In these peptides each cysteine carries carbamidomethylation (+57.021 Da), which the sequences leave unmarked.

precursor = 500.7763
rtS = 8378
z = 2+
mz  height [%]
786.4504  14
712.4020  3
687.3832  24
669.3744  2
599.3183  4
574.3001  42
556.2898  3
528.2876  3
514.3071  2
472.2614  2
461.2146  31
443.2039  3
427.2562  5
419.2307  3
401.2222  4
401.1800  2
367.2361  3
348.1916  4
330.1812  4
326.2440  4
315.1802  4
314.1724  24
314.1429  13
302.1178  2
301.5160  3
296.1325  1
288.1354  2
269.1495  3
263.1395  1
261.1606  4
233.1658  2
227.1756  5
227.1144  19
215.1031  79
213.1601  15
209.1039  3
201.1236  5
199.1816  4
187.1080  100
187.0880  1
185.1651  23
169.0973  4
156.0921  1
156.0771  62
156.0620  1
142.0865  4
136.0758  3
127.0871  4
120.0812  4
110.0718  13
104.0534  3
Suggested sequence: DVVILFSAH
Estimated confidence: 0.99
Modifications: none
Formula: C47H73N11O13
Theoretical neutral mass: 999.5389 Da
Intensity explained: 89%
Bonds covered: 7 of 8
Neutral mass: 999.538 Da
Fragment assignments:
| m/z | ion |
|---|---|
| 156.0771 | y1 |
| 227.1144 | y2 |
| 314.1429 | y3 |
| 461.2146 | y4 |
| 574.3001 | y5 |
| 687.3832 | y6 |
| 786.4504 | y7 |
| 215.1031 | b2 |
| 314.1724 | b3 |
| 427.2562 | b4 |
| 209.1039 | y2-H2O |
| 296.1325 | y3-H2O |
| 443.2039 | y4-H2O |
| 556.2898 | y5-H2O |
| 669.3744 | y6-H2O |
| 187.1080 | a2 |
| 185.1651 | internal VI-CO |
| 199.1816 | internal IL-CO |
| 213.1601 | internal VI |
| 227.1756 | internal IL |
| 233.1658 | internal LF-CO |
| 261.1606 | internal LF |
| 326.2440 | internal VIL |
| 330.1812 | internal LFS-H2O |
| 348.1916 | internal LFS |
| 419.2307 | internal LFSA |
| 110.0718 | immonium H |
| 120.0812 | immonium F |

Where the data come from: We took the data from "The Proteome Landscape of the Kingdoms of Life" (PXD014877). Conditions of this sample: organism: Gallus gallus; fraction: high-pH fraction 7. Protein cleavage by trypsin. Fragmentation: HCD; instrument: Q Exactive.